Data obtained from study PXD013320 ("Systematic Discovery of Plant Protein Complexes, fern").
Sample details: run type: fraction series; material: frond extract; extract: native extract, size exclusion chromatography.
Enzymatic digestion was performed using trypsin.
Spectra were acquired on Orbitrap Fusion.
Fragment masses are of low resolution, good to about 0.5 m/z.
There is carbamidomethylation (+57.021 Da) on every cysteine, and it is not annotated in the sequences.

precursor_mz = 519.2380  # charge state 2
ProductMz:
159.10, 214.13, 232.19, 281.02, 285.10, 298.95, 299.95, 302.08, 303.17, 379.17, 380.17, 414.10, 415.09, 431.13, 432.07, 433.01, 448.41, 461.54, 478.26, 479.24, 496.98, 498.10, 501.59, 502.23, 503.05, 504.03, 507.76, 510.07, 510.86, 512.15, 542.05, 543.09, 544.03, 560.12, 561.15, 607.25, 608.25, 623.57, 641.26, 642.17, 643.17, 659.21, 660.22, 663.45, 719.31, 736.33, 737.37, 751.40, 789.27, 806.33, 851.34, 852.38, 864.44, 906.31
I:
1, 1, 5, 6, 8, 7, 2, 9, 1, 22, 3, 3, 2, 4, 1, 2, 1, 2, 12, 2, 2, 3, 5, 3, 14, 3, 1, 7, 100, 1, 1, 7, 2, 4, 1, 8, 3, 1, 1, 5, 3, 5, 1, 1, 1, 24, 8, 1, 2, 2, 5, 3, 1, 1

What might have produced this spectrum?
WDEEVFGR (prob. 99%)

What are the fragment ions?
y2: 232.19
y3: 379.17
y4: 478.26
y5: 607.25
y6: 736.33
y7: 851.34
b2: 302.08
b3: 431.13
b4: 560.12
b5: 659.21
b6: 806.33
b2-NH3: 285.10
b3-NH3: 414.10
b4-NH3: 543.09
b5-NH3: 642.17
y3+i: 380.17
b3+i: 432.07
y4+i: 479.24
b4-NH3+i: 544.03
b4+i: 561.15
y5+i: 608.25
b5-NH3+i: 643.17
b5+i: 660.22
y6+i: 737.37
y7+i: 852.38